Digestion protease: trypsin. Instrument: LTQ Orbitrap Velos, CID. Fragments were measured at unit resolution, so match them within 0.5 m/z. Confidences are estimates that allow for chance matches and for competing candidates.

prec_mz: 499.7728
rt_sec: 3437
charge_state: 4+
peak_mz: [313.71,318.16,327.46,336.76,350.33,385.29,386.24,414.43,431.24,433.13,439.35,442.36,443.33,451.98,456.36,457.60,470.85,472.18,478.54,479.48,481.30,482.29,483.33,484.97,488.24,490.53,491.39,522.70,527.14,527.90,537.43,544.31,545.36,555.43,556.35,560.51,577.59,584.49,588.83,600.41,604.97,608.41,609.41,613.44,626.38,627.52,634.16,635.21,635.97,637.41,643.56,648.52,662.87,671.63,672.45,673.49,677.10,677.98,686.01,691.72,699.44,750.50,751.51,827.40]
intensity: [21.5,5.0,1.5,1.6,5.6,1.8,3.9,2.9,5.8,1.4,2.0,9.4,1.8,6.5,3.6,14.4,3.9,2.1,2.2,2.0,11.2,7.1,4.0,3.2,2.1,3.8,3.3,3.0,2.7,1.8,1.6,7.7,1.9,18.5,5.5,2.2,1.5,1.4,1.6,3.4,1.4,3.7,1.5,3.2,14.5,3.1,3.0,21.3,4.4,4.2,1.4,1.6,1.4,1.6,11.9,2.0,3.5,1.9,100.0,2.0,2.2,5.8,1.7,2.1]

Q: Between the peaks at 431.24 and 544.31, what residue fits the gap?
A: The residue matching the gap of 113.07 is leucine or isoleucine (L/I), residue mass 113.08.

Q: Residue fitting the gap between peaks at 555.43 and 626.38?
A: Taking the difference yields 70.95, in agreement with alanine (A), residue mass 71.04.

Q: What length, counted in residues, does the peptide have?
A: Peptide length = 20 residues.

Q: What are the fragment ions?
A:
ion	m/z
y4	318.16
y5 +L	431.24
y6 +I	544.31
y7 +Q	672.45
y13²⁺	637.41
y14²⁺ +P	686.01
b4	456.36
b5 +V	555.43
b6 +A	626.38
b6²⁺	313.71
b6-H2O	608.41
y6 isotope	545.36
b6-H2O isotope	609.41
b6 isotope	627.52
y7 isotope	673.49

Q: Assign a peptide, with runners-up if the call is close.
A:
#1 TLLQVAPGDDTNVQILGGGK | confident

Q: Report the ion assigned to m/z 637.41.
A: m/z 637.41, ion y13²⁺, the last 13 residues (GDDTNVQILGGGK), charge 2+.

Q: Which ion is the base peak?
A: It is y14²⁺ at m/z 686.01: the last 14 residues (PGDDTNVQILGGGK), charge 2+.

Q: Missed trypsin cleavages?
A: Zero missed sites.